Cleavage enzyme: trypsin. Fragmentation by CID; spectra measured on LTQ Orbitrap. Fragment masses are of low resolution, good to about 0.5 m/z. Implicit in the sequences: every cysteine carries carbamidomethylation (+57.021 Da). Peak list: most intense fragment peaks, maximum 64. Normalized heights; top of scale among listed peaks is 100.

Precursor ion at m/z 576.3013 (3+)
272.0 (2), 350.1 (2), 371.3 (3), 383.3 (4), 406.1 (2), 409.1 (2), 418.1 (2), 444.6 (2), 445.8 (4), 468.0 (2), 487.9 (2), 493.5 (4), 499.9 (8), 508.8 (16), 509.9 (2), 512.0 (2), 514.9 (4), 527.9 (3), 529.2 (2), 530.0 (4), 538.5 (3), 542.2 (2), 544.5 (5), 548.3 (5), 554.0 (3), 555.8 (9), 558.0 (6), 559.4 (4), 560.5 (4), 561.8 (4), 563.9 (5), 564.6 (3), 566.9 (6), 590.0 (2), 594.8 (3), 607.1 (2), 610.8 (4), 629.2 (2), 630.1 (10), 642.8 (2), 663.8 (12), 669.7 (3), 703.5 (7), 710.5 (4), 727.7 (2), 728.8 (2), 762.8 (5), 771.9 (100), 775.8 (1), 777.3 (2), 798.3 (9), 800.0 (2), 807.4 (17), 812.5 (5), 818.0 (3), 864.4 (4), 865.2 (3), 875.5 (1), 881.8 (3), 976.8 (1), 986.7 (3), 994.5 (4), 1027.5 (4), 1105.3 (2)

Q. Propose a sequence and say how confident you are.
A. {"LASELTDVSTIESHPK": "very strong, 99%"}

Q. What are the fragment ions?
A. 710.5 is y6 | 663.8 is y12^2 | 771.9 is y14^2 | 807.4 is y15^2 | 630.1 is b12^2 | 798.3 is y15-H2O^2 | 383.3 is b4-H2O

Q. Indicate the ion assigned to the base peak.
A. Ion: y14^2. m/z: 771.9. Corresponds to the last 14 residues (SELTDVSTIESHPK), charge 2+.